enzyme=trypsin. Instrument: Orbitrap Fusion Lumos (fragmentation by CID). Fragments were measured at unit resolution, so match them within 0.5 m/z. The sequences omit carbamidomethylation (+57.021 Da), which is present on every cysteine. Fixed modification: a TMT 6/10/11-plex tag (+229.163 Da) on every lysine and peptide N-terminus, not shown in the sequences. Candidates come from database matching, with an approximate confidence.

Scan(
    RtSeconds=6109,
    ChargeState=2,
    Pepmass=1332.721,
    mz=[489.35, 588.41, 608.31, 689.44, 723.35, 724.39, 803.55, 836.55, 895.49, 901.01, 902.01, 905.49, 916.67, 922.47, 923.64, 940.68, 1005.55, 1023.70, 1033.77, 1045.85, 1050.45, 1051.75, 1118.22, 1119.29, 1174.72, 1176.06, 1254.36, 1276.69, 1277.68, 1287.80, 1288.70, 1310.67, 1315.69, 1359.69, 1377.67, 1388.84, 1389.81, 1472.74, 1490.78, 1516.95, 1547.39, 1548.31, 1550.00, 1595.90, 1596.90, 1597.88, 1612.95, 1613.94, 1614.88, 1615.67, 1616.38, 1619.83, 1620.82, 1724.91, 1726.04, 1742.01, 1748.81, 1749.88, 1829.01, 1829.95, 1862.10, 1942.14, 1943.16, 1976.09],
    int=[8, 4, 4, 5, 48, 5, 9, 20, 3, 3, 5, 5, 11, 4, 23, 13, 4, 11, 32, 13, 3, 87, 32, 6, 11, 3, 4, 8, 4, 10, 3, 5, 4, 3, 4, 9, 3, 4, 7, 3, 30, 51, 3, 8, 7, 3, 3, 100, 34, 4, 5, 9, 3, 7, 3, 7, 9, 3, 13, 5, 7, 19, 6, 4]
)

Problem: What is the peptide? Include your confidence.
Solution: AFCDLSQPQTLEELNTVLK (confident, 99%)

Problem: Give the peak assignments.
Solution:
489.35	y2
588.41	y3
608.31	b3
689.44	y4
723.35	b4
724.39	b4 M+1
803.55	y5
836.55	b5
895.49	a6
905.49	b6-H2O
916.67	y6
923.64	b6
1045.85	y7
1174.72	y8
1276.69	b9
1277.68	b9 M+1
1287.80	y9
1288.70	y9 M+1
1359.69	b10-H2O
1377.67	b10
1388.84	y10
1389.81	y10 M+1
1472.74	b11-H2O
1490.78	b11
1516.95	y11
1595.90	y12-H2O
1613.94	y12
1614.88	y12 M+1
1619.83	b12
1620.82	b12 M+1
1724.91	y13-NH3
1726.04	y13-NH3 M+1
1742.01	y13
1748.81	b13
1749.88	b13 M+1
1829.01	y14
1829.95	y14 M+1
1942.14	y15
1943.16	y15 M+1
1976.09	b15

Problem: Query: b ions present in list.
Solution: b3, b4, b5, b6, b9, b10, b11, b12, b13 and b15.

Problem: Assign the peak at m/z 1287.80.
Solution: That peak, m/z 1287.80, is y9: the last 9 residues (LEELNTVLK), charge 1+.

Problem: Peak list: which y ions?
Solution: y2, y3, y4, y5, y6, y7, y8, y9, y10, y11, y12, y13, y14 and y15.

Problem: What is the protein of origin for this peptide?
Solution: Lactoperoxidase (LPO, P22079), residues 571 to 589.